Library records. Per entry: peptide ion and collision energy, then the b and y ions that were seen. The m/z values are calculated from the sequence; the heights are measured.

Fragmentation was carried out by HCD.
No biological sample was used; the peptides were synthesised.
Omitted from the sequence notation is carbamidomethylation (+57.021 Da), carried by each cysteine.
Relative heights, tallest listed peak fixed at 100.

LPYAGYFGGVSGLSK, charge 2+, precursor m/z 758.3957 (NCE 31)
147.113 12 y1
211.144 52 b2
234.145 33 y2
347.229 4 y3
374.207 23 b3
404.250 21 y4
445.245 22 b4
491.282 39 y5
502.266 6 b5
590.351 10 y6
647.372 16 y7
653.327 3 y13^2
665.329 9 b6
701.854 82 y14^2
704.394 64 y8
812.398 4 b7
851.462 69 y9
926.441 7 b9
1014.525 27 y10
1025.509 6 b10
1071.547 96 y11
1142.584 100 y12
1169.563 7 b12
1282.647 3 b13
1305.647 70 y13
1402.700 13 y14

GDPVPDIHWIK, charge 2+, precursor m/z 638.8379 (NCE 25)
147.113 2 y1
173.056 2 b2
260.197 1 y2
270.108 24 b3
369.177 20 b4
446.276 2 y3
454.753 20 y7^2
466.230 1 b5
504.287 1 y8^2
552.814 41 y9^2
565.785 1 b10^2
583.335 2 y4
610.327 1 y10^2
694.341 1 b7
696.419 4 y5
811.446 1 y6
831.400 1 b8
908.499 100 y7
1007.567 3 y8
1017.479 1 b9
1104.620 3 y9
1130.563 1 b10

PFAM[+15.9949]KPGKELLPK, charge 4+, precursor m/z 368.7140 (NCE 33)
122.586 4 y2^2
147.113 32 y1
179.128 3 y3^2
244.166 100 y2
245.128 23 b2
294.520 3 y8^3
316.166 22 b3
357.250 13 y3
441.276 16 y8^2
463.201 8 b4
501.758 4 b9^2
505.324 4 y9^2
558.299 6 b10^2
578.842 5 y10^2
599.376 3 y5
614.360 3 y11^2
727.471 3 y6
784.493 5 y7
881.545 11 y8

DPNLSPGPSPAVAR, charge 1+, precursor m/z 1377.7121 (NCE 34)
175.119 3 y1
246.156 1 y2
327.130 1 b3
345.224 1 y3
440.214 1 b4
513.314 3 y5
527.246 1 b5
681.320 1 b7
697.399 2 y7
754.421 1 y8
851.473 5 y9
865.405 1 b9
938.505 2 y10
1051.589 1 y11
1132.563 1 b12
1165.632 2 y12
1262.685 100 y13

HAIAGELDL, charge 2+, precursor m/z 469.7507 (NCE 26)
132.102 43 y1
209.103 11 b2
247.129 53 y2
290.148 3 b6^2
322.187 13 b3
346.690 3 b7^2
360.213 3 y3
393.224 14 b4
450.246 11 b5
579.289 100 b6
692.373 47 b7
807.400 79 b8

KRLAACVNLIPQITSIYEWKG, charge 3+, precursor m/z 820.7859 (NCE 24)
204.134 3 y2
390.214 4 y3
400.234 1 b7^2
457.255 11 b8^2
513.797 67 b9^2
519.256 2 y4
570.340 100 b10^2
618.866 2 b11^2
661.343 72 y11^2
682.320 3 y5
682.895 4 b12^2
700.392 2 b6
717.885 4 y12^2
739.437 6 b13^2
789.961 2 b14^2
795.404 2 y6
799.461 2 b7
882.436 3 y7
890.019 1 b16^2
913.504 3 b8
971.551 1 b17^2
983.483 7 y8
1026.588 8 b9
1036.072 2 b18^2
1096.567 4 y9
1129.112 2 b19^2
1139.672 27 b10
1224.626 2 y10
1321.679 39 y11

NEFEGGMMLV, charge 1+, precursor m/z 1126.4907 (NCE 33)
244.093 100 b2
391.161 61 b3
520.204 21 b4
634.247 37 b6
765.287 17 b7

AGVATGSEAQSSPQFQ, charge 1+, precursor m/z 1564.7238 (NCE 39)
129.066 25 b2
147.076 72 y1
228.134 82 b3
294.145 100 y2
299.171 21 b4
457.241 17 b6
519.256 95 y4
606.288 14 y5
673.315 26 b8

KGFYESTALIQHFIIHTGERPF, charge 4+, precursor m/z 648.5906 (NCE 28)
166.086 94 y1
186.124 9 b2
263.139 36 y2
313.153 21 b5^2
333.192 7 b3
353.680 5 y6^2
419.240 15 y3
422.209 28 y7^2
442.711 9 b8^2
451.907 20 y11^3
478.751 10 y8^2
496.255 59 b4
499.253 7 b9^2
532.288 23 y13^3
535.293 13 y9^2
548.283 8 y4
569.982 12 y14^3
605.304 48 y5
608.827 25 y10^2
625.298 13 b5
629.337 21 b16^3
656.355 9 y17^3
663.019 13 b17^3
677.357 100 y11^2
688.354 22 b12^2
699.369 8 y18^3
706.352 85 y6
741.386 44 y12^2
753.723 14 y19^3
761.888 23 b13^2
797.928 41 y13^2
813.378 13 b7
818.430 48 b14^2
821.753 18 y21^3
843.411 31 y7
854.470 30 y14^2
874.972 25 b15^2
884.415 51 b8
889.989 19 y15^2
956.495 15 y8
984.029 10 y17^2
997.499 49 b9
1110.583 9 b10

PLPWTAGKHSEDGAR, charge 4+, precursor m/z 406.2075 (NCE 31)
175.119 23 y1
211.144 43 b2
303.178 75 y3
308.197 7 b3
319.490 4 y9^3
343.169 7 y10^3
376.851 3 y11^3
386.173 75 y7^2
418.204 37 y4
450.220 12 y8^2
471.229 39 y13^3
478.731 46 y9^2
494.276 7 b4
514.249 69 y10^2
547.247 24 y5
564.773 94 y11^2
595.324 5 b5
634.279 100 y6
657.813 55 y12^2
771.338 78 y7
899.433 3 y8
956.454 8 y9
1027.492 3 y10

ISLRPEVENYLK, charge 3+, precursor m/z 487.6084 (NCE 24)
147.113 2 y1
201.123 7 b2
235.658 1 b4^2
260.197 1 y2
269.155 1 y4^2
284.184 1 b5^2
333.676 1 y5^2
348.706 1 b6^2
383.211 1 y6^2
398.240 1 b7^2
423.260 1 y3
462.761 1 b8^2
470.309 1 b4
496.258 1 y8^2
519.783 1 b9^2
537.303 1 y4
574.309 3 y9^2
601.314 1 b10^2
630.851 38 y10^2
657.856 1 b11^2
666.346 2 y5
674.367 100 y11^2
696.404 1 b6
765.414 1 y6
795.472 1 b7
894.457 1 y7
924.515 1 b8
991.509 1 y8
1038.558 1 b9
1201.621 1 b10